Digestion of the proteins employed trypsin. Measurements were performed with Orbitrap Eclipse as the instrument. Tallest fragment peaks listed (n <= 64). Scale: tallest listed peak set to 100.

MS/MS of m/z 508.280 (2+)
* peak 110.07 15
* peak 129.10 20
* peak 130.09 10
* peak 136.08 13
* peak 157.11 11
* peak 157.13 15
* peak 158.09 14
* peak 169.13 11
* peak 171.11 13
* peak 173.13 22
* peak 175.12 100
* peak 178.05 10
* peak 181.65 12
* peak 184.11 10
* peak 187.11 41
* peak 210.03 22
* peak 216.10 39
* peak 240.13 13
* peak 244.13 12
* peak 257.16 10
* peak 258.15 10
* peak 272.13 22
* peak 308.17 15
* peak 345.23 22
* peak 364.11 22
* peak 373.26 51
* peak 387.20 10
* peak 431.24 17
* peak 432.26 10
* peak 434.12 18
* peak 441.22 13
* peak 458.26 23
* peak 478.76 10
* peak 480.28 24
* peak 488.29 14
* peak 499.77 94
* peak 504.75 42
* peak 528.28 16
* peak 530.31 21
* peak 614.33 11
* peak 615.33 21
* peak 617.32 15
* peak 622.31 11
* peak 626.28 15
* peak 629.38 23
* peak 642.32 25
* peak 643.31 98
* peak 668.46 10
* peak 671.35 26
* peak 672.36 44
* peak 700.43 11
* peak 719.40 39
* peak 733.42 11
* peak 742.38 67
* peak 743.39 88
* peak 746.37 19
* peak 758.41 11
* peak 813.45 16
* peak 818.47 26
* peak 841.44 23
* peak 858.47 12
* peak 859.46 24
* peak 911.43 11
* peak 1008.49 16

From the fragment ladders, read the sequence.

The precursor ion at m/z 508.280 carries charge 2+, so its neutral mass is 1014.545 Da.

Reading from the C-terminal end, the y series starts at water plus a proton (19.018):
y1 175.12: +156.10 = R
y3 373.26: +198.14 = a mass that would fit V + V
y4 488.29: +115.03 = D
y5 617.32: +129.03 = E
y6 746.37: +129.05 = E
y7 859.46: +113.09 = L/I
Subtracting the last y ion from MH+: 156.09 = R

Take a proton (1.007) as the start and read the b series from the N-terminus:
b ion 528.28: +527.27 = an open gap
b ion 643.31: +115.03 = D
b ion 742.38: +99.07 = V
b ion 841.44: +99.06 = V
Going from the last b ion to the whole peptide (MH+ minus water): 156.10 = R

The peptide assignment is RIEEDVVR, for which the calculated mass is 1014.546 Da. The steps do not tell L from I, so the letters chosen there are not shown by the ladders.

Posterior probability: 99%
What each peak is: 175.12 = y1; 643.31 = b5; 499.77 = prec-NH3^2; 742.38 = b6; 373.26 = y3; 859.46 = y7; 841.44 = b7; 746.37 = y6; 528.28 = b4; 813.45 = a7; 617.32 = y5; 626.28 = b5-NH3; 488.29 = y4; 158.09 = y1-NH3; 157.11 = y1-H2O; 257.16 = y2-NH3